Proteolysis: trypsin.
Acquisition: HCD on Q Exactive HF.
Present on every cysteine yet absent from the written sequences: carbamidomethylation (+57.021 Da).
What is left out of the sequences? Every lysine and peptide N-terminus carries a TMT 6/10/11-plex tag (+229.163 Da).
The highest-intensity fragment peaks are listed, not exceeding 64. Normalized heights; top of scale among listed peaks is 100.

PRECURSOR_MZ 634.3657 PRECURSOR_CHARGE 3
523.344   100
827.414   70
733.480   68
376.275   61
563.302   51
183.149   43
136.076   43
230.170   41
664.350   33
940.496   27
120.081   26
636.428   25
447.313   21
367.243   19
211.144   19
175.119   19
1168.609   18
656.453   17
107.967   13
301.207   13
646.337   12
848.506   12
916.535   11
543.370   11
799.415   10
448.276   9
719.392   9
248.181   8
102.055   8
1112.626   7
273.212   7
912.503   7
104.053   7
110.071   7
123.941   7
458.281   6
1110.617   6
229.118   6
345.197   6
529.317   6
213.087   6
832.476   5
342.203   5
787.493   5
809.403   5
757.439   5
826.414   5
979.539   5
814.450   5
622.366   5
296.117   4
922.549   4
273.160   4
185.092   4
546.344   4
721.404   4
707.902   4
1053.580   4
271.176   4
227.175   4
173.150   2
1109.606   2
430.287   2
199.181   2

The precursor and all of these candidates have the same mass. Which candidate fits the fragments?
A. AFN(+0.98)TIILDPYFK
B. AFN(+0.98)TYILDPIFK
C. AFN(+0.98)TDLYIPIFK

Choice B (AFN(+0.98)TYILDPIFK).

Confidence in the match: 99%
Assigned peaks: imm(F) = 120.081; imm(Y) = 136.076; internal-PI-28 = 183.149; internal-DP-28 = 185.092; internal-IL-28 = 199.181; internal-PI = 211.144; internal-DP = 213.087; internal-IL = 227.175; internal-LD = 229.118; intact tag = 230.170; a1 = 273.212; b1 = 301.207; internal-ILD = 342.203; y4^2 = 367.243; y1 = 376.275; b2 = 448.276; y2 = 523.344; b3 = 563.302; y3 = 636.428; b4-18 = 646.337; b4 = 664.350; y4 = 733.480; a5 = 799.415; b5-18 = 809.403; b5 = 827.414; y5 = 848.506; a6 = 912.503; b6 = 940.496; b7 = 1053.580; b8 = 1168.609